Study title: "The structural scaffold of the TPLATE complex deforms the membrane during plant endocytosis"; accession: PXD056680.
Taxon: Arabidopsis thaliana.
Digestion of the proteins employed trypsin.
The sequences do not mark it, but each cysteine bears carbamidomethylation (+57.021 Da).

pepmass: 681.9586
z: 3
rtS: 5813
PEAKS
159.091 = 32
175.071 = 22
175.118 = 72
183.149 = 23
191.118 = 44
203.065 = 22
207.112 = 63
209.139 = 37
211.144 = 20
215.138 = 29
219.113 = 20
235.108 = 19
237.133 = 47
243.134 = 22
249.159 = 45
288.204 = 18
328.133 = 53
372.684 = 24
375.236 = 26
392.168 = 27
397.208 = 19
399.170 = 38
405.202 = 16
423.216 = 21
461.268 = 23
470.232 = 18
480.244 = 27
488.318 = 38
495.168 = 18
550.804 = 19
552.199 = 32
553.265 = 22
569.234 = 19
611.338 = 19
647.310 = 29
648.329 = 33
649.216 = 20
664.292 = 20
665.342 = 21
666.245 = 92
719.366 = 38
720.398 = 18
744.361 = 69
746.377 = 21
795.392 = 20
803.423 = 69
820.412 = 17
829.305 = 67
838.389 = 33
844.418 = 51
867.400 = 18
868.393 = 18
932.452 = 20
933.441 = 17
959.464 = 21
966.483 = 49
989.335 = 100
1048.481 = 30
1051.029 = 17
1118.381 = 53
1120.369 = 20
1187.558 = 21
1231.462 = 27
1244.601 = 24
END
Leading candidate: DSPLGETILECYNCGCR
Match probability: 0.99
Modifications: only the fixed ones; Chemical formula: C82H130N24O31S3; Precursor mass error: +2.1 ppm; Bond coverage: 9 of 16; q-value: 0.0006; Order taken from the database: D1-S2, P3-I8, G15-C16
What each peak is: a2 at 175.071, y1 at 175.118, b2 at 203.065, y3 at 392.168, internal-PLGE at 397.208, y7^2 at 495.168, y4 at 552.199, internal-PLGETI at 611.338, y5-17 at 649.216, y5 at 666.245, b8-18 at 795.392, y6 at 829.305, y7 at 989.335, y8 at 1118.381, y9 at 1231.462